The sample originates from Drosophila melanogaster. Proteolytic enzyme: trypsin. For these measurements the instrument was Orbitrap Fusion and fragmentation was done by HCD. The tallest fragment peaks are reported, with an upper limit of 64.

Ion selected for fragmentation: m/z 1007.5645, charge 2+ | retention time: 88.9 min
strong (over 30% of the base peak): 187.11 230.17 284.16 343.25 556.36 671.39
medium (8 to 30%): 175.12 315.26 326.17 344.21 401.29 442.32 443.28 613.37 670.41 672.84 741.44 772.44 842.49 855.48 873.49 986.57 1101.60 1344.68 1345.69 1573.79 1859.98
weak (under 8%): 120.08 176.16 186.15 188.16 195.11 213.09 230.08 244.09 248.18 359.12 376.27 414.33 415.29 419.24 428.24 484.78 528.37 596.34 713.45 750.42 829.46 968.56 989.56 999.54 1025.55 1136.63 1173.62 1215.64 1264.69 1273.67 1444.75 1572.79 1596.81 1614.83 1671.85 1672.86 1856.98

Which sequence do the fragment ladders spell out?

The precursor appears at m/z 1007.5645 with charge 2+; its neutral mass is 2013.114 Da.

y-ion ladder, read starting at the C-terminus, from H2O plus a proton (19.018):
y1 175.12: +156.10 = R
y3 401.29: +226.17 = possibly L/I + L/I
y5 613.37: +212.08 = perhaps D + P (order unknown)
y6 750.42: +137.05 = H
y8 1025.55: +275.13 = perhaps F + Q (order unknown)
y10 1273.67: +248.12 = perhaps F + T (order unknown)
y 1572.79: +299.12 = a gap (residues unknown)
y 1671.85: +99.06 = V
From the final y ion to the full peptide (MH+): 342.27 = L/I with the terminal +229.16

b ladder from the N-terminus, baseline proton = 1.007:
b1 343.25: +342.24 = L/I with the terminal +229.16
b2 442.32: +99.07 = V
b3 556.36: +114.04 = N
b4 670.41: +114.05 = N
b5 741.44: +71.03 = A
b6 842.49: +101.05 = T
b7 989.56: +147.07 = F
b8 1136.63: +147.07 = F
b9 1264.69: +128.06 = Q

Together the steps give (+229.16)-LVNNATFFQH[gap 212.08][gap 226.17]R, with each open stretch written as its mass. Read L as L or I.

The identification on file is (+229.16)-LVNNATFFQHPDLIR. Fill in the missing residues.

The gap of 212.08 is PD, calculated 212.080.
The gap of 226.17 is LI, calculated 226.168.
Total: 2013.100 Da calculated, 2013.114 Da from the precursor.

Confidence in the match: 90%
What each peak is:
Imm-F	120.08
y1	175.12
intact tag	230.17
a1	315.26
PDL internal	326.17
b1	343.25
y3	401.29
a2	414.33
b2	442.32
a3	528.37
b3	556.36
y5-NH3	596.34
y5	613.37
b4	670.41
a5	713.45
b5	741.44
y6	750.42
b6	842.49
b7	989.56
y8	1025.55
b8	1136.63
b9	1264.69
y10	1273.67
y13	1572.79
b12-NH3	1596.81
y14	1671.85
y14 isotope	1672.86